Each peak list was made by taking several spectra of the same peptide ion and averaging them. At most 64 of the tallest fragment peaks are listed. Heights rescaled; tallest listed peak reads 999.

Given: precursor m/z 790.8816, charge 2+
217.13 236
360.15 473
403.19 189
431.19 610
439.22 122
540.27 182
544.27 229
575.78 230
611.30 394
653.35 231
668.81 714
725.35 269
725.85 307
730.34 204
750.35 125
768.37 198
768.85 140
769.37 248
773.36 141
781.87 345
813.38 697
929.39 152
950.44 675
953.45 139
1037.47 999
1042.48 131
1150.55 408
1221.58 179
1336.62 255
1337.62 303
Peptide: MIDALSHC(cam)LTTYR
Probability correct: 99%
Other possibilities: none found
Chemical formula: C67H109N19O21S2
Theoretical neutral mass: 1579.7487 Da
Stretches of unproven order: T11-R13
Labelled peaks: 217.13 -> a2 | 360.15 -> b3 | 403.19 -> a4 | 431.19 -> b4 | 439.22 -> y3 | 540.27 -> y4 | 544.27 -> b5 | 575.78 -> y9(2+) | 611.30 -> y10(2+) | 653.35 -> y5 | 668.81 -> y11(2+) | 725.35 -> y12(2+) | 725.85 -> y12(2+) isotope | 750.35 -> b7-H2O | 768.37 -> b7 | 781.87 -> prec-H2O(2+) | 813.38 -> y6 | 950.44 -> y7 | 1037.47 -> y8 | 1150.55 -> y9 | 1221.58 -> y10 | 1336.62 -> y11 | 1337.62 -> y11 isotope

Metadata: Taxonomy: Zea mays. Fragmentation = CID.